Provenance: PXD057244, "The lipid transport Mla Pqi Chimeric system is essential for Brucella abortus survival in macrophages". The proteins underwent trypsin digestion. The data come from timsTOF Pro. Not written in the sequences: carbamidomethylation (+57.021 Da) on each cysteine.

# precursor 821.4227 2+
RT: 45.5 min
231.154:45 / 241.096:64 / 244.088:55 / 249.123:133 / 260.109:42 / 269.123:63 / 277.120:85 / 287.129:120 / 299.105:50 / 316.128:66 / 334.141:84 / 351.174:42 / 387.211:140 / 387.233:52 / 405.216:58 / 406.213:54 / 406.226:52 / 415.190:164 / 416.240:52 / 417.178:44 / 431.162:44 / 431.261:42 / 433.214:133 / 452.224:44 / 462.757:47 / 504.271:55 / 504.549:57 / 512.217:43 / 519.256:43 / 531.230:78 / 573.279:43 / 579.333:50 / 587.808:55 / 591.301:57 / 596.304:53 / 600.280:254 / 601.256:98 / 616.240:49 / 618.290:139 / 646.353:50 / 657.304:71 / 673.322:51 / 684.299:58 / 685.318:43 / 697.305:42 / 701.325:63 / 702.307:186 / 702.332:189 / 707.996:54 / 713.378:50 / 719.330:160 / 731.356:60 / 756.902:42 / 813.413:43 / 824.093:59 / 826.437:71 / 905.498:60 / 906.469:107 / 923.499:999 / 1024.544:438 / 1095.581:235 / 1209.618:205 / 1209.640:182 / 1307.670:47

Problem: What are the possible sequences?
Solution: EFGVNATPTFFINGK
How sure: near certain

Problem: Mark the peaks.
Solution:
m/z 249.12: a(2)
m/z 277.12: b(2)
m/z 316.13: b(3)-H2O
m/z 334.14: b(3)
m/z 405.22: y(7)-NH3 2+
m/z 415.19: b(4)-H2O
m/z 431.26: y(4)
m/z 433.21: b(4)
m/z 504.27: y(9)-NH3 2+
m/z 596.30: y(11)-H2O 2+
m/z 600.28: b(6)-H2O
m/z 601.26: b(6)-NH3
m/z 618.29: b(6)
m/z 701.33: b(7)-H2O
m/z 702.31: b(7)-NH3
m/z 719.33: b(7)
m/z 756.90: y(14) 2+
m/z 826.44: y(7)
m/z 905.50: y(8)-H2O
m/z 906.47: y(8)-NH3
m/z 923.50: y(8)
m/z 1024.54: y(9)
m/z 1095.58: y(10)
m/z 1209.62: y(11)

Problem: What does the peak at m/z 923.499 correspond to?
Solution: m/z 923.499 corresponds to y(8), i.e. the last 8 residues (PTFFINGK), charge 1+.

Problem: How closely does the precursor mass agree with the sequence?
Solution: The calculated m/z comes out at 821.4172, for an error of +6.7 ppm.